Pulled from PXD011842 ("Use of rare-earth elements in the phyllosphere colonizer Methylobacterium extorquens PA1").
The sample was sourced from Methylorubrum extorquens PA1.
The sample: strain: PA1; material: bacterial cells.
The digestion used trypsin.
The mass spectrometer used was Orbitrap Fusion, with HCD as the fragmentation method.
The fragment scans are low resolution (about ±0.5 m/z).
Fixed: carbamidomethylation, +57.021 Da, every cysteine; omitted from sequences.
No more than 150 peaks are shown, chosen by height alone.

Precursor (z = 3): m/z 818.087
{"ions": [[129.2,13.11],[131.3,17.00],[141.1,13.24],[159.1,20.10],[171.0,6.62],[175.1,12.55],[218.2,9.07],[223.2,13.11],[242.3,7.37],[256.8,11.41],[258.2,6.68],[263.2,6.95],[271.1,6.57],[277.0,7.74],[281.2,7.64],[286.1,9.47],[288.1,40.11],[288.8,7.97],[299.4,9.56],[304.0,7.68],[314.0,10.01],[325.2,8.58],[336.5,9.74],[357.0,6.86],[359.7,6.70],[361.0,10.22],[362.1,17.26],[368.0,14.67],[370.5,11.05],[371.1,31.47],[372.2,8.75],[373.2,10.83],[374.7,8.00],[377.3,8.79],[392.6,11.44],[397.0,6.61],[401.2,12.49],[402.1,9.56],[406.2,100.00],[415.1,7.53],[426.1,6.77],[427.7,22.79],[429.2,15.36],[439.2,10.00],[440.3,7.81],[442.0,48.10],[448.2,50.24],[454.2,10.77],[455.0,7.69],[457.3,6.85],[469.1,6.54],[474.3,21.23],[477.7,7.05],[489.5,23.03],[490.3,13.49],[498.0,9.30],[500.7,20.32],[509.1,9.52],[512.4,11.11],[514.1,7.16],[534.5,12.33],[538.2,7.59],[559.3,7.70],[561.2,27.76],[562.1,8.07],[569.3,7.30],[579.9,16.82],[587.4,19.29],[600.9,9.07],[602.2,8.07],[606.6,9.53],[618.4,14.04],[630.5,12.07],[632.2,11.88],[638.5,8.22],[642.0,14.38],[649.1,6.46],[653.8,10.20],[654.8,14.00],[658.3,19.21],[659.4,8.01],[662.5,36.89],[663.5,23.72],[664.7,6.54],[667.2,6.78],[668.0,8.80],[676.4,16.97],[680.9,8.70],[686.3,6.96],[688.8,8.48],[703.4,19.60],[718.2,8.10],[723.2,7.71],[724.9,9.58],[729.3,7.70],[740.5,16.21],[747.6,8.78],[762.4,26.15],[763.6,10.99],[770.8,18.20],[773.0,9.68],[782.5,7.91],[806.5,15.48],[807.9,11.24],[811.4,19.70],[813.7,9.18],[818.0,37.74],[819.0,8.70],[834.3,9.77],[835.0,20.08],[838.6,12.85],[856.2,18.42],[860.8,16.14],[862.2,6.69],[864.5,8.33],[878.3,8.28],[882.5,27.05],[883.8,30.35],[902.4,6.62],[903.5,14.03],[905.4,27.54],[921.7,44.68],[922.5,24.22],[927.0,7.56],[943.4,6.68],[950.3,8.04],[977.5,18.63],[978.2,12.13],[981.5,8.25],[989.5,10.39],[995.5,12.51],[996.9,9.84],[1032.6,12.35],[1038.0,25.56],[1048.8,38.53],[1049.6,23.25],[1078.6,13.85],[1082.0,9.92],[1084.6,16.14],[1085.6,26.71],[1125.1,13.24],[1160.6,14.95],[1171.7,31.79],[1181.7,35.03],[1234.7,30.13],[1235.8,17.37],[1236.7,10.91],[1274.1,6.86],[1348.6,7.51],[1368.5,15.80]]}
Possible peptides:
1. GRASPASLAALANTSYSTATISADR | 0.99
PTMs: none
Molecular formula: C102H170N32O38
Share of listed intensity explained: 25%
Cleavages seen: 12 of 24
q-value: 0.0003
Observed mass: 2451.239 Da
Residues the ladder does not order: G1-L8, A12-T14, S15-Y16, S22-D24
Peak assignments:
* 175.1 = y1
* 448.2 = y4
* 561.2 = y5
* 662.5 = y6
* 834.3 = y8
* 921.7 = y9
* 1171.7 = y11
* 729.3 = y14(2+)
* 740.5 = b8
* 371.1 = b8(2+)
* 811.4 = b9
* 406.2 = b9(2+)
* 882.5 = b10
* 442.0 = b10(2+)
* 995.5 = b11
* 860.8 = b18(2+)
* 1084.6 = y10 or y22(2+)
* 562.1 = y5 isotope
* 922.5 = y9 isotope